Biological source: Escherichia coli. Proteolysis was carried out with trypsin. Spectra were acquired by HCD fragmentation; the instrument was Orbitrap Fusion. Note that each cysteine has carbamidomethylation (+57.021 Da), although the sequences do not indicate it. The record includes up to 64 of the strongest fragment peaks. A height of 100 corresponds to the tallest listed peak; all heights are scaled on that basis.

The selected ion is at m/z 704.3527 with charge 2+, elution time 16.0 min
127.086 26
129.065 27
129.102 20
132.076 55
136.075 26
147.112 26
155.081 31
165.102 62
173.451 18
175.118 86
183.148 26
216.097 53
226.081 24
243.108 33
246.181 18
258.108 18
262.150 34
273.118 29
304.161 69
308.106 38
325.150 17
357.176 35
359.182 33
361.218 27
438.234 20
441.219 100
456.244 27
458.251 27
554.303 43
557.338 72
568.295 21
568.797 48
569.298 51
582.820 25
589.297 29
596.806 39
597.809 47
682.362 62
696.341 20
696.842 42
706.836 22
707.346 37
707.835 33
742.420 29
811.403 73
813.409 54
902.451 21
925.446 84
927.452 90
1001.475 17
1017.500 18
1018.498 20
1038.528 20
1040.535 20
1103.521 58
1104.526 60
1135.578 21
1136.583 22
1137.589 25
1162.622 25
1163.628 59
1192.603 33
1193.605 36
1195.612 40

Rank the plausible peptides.
TNGPLNEQLHER (0.99)

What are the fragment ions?
m/z 175.118: y1
m/z 216.097: b2
m/z 273.118: b3
m/z 304.161: y2
m/z 357.176: LNE internal
m/z 441.219: y3
m/z 554.303: y4
m/z 568.295: y9++
m/z 596.806: y10++
m/z 682.362: y5
m/z 811.403: y6
m/z 925.446: y7
m/z 1038.528: y8
m/z 1135.578: y9
m/z 1136.583: y9 iso1
m/z 1137.589: y9 iso2
m/z 1192.603: y10
m/z 1193.605: y10 iso1

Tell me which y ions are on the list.
y1, y2, y3, y4, y5, y6, y7, y8, y9 and y10.

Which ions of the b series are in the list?
b2 and b3.